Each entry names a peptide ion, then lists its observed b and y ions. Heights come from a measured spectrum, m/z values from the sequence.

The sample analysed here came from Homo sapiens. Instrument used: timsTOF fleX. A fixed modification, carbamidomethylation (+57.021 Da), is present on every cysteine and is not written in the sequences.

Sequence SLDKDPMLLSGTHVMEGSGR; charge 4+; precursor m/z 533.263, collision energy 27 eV
<pre>
1) 319.172; I=0.432 = y3
2) 328.666; I=0.662 = b6^2
3) 436.706; I=0.719 = y8^2
4) 515.740; I=0.655 = y10^2
5) 559.256; I=0.698 = y11^2
6) 559.272; I=0.388 = b5
7) 615.798; I=1.000 = y12^2
8) 636.277; I=0.547 = y6
9) 656.325; I=0.417 = b6
10) 672.340; I=0.568 = y13^2
11) 735.345; I=0.856 = y7
12) 737.861; I=0.741 = y14^2
13) 787.365; I=0.885 = b7
14) 900.450; I=0.209 = b8
</pre>

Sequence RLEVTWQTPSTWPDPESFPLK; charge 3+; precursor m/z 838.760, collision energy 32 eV
<pre>
1) 357.250; I=0.477 = y3
2) 457.248; I=0.353 = b7^2
3) 498.303; I=0.234 = b4
4) 504.318; I=0.362 = y4
5) 507.772; I=0.399 = b8^2
6) 515.266; I=0.752 = y9^2
7) 591.350; I=0.248 = y5
8) 599.351; I=0.459 = b5
9) 599.814; I=0.532 = b10^2
10) 608.306; I=0.509 = y10^2
11) 650.338; I=0.436 = b11^2
12) 658.830; I=0.573 = y11^2
13) 743.378; I=0.532 = b12^2
14) 750.872; I=0.339 = y13^2
15) 785.430; I=0.307 = b6
16) 791.904; I=0.399 = b13^2
17) 801.396; I=0.454 = y14^2
18) 817.445; I=0.449 = y7
19) 849.418; I=0.399 = b14^2
20) 865.425; I=0.321 = y15^2
21) 897.944; I=0.280 = b15^2
22) 913.489; I=0.225 = b7
23) 1014.537; I=0.239 = b8
24) 1029.525; I=1.000 = y9
25) 1079.516; I=0.307 = b18^2
26) 1123.044; I=0.248 = y19^2
27) 1184.584; I=0.284 = b20^2
28) 1198.621; I=0.128 = b10
29) 1215.604; I=0.179 = y10
30) 1299.669; I=0.266 = b11
31) 1403.684; I=0.156 = y12
32) 1485.749; I=0.321 = b12
33) 1500.737; I=0.188 = y13
</pre>

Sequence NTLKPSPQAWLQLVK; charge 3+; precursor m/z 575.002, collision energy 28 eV
<pre>
1) 321.184; I=0.619 = b6^2
2) 329.182; I=0.663 = b3
3) 369.711; I=0.413 = b7^2
4) 429.266; I=0.719 = y7^2
5) 433.740; I=0.494 = b8^2
6) 469.259; I=0.581 = b9^2
7) 487.324; I=0.788 = y4
8) 541.821; I=0.525 = y9^2
9) 554.330; I=0.088 = b5
10) 585.338; I=1.000 = y10^2
11) 600.408; I=0.344 = y5
12) 633.864; I=0.831 = y11^2
13) 641.362; I=0.419 = b6
14) 697.911; I=0.806 = y12^2
15) 738.414; I=0.369 = b7
16) 754.453; I=0.587 = y13^2
17) 786.487; I=0.688 = y6
18) 804.977; I=0.700 = y14^2
19) 857.524; I=0.788 = y7
20) 866.473; I=0.350 = b8
21) 937.510; I=0.469 = b9
22) 985.583; I=0.556 = y8
23) 1082.636; I=0.188 = y9
24) 1169.668; I=0.350 = y10
25) 1266.720; I=0.387 = y11
</pre>

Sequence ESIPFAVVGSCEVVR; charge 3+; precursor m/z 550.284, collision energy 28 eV
<pre>
1) 373.256; I=0.513 = y3
2) 453.229; I=1.000 = y8^2
3) 502.298; I=0.756 = y4
4) 574.287; I=0.108 = b5
5) 645.324; I=0.712 = b6
6) 660.342; I=0.550 = y12^2
7) 662.329; I=0.640 = y5
8) 744.393; I=0.351 = b7
9) 749.361; I=0.585 = y6
10) 806.383; I=0.892 = y7
11) 905.451; I=0.540 = y8
12) 1004.519; I=0.207 = y9
13) 1075.556; I=0.459 = y10
</pre>

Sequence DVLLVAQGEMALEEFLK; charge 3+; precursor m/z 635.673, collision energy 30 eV
<pre>
1) 328.187; I=0.788 = b3
2) 540.339; I=0.506 = b5
3) 665.350; I=1.000 = y5
4) 778.435; I=0.588 = y6
5) 789.416; I=0.812 = y14^2
6) 1166.576; I=0.365 = y10
</pre>

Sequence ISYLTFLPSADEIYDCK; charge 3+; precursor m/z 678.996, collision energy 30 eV
<pre>
1) 307.143; I=0.644 = y2
2) 364.187; I=0.713 = b3
3) 422.170; I=0.628 = y3
4) 578.318; I=0.636 = b5
5) 585.234; I=1.000 = y4
6) 599.258; I=0.954 = y10^2
7) 655.800; I=0.736 = y11^2
8) 698.318; I=0.450 = y5
9) 725.387; I=0.620 = b6
10) 729.334; I=0.582 = y12^2
11) 779.858; I=0.620 = y13^2
12) 827.360; I=0.542 = y6
13) 838.471; I=0.542 = b7
14) 942.387; I=0.341 = y7
15) 961.448; I=0.535 = y16^2
16) 1013.424; I=0.225 = y8
17) 1100.456; I=0.659 = y9
18) 1197.509; I=0.279 = y10
19) 1208.620; I=0.349 = b11
20) 1310.593; I=0.233 = y11
</pre>

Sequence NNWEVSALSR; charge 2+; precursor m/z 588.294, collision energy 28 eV
<pre>
1) 229.093; I=0.341 = b2
2) 262.151; I=0.474 = y2
3) 415.172; I=0.296 = b3
4) 446.272; I=0.533 = y4
5) 533.304; I=1.000 = y5
6) 544.215; I=0.541 = b4
7) 632.373; I=0.185 = y6
8) 643.283; I=0.407 = b5
9) 761.415; I=0.933 = y7
10) 947.495; I=0.326 = y8
</pre>